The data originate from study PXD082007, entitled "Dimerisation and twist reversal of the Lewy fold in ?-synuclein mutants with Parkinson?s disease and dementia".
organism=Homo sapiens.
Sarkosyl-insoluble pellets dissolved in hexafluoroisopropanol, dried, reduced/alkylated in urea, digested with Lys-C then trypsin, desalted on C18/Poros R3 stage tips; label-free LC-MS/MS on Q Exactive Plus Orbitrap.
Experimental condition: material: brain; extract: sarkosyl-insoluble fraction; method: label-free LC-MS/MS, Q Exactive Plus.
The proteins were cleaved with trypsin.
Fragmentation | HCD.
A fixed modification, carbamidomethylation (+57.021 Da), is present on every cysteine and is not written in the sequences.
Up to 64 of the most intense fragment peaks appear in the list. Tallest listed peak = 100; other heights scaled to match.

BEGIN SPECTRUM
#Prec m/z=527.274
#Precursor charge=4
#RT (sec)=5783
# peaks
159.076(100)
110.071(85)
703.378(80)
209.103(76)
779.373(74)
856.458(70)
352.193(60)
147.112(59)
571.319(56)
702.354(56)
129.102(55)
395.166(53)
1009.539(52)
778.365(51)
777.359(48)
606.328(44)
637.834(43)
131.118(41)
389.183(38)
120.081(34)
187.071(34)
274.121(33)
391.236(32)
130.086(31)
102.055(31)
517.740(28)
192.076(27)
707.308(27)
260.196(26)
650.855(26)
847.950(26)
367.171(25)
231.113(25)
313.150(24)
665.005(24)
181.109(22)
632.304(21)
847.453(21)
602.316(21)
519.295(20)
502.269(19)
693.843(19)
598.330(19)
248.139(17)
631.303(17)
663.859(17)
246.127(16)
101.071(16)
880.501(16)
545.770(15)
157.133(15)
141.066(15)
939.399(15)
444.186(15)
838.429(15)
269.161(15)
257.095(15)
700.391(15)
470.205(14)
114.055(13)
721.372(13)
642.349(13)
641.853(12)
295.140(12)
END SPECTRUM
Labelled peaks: 101.071 immonium Q; 102.055 immonium E; 110.071 immonium H; 129.102 y1-H2O; 130.086 y1-NH3; 147.112 y1; 159.076 a2; 181.109 int. AH-CO; 187.071 b2; 209.103 int. AH; 260.196 y2; 295.140 int. PTN-H2O; 313.150 int. PTN; 352.193 y6²⁺; 367.171 a4; 391.236 y3; 395.166 b4; 502.269 y4-NH3; 519.295 y4; 545.770 b10²⁺; 602.316 b11²⁺; 606.328 y5; 637.834 b12²⁺; 641.853 y11-H2O²⁺; 642.349 y11-H2O²⁺ iso1; 650.855 y11²⁺; 693.843 b13-NH3²⁺; 700.391 y12²⁺; 702.354 b13²⁺; 703.378 y6; 707.308 b7; 847.453 y15-H2O²⁺; 847.950 y15-NH3²⁺; 856.458 y15²⁺
First choice: DAAHPTNVQRLAEPSQMLK
Confidence: 0.99
Alternatives: -
Modifications: none; Elemental formula: C89H148N28O29S; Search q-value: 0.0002; From protein: Catenin beta-1 (CTNNB1, P35222); Location: 115-133; Specificity: one end was not made by the enzyme; Order not shown by the fragments: D1-A2, A3-H4, P5-N7, Q9-R10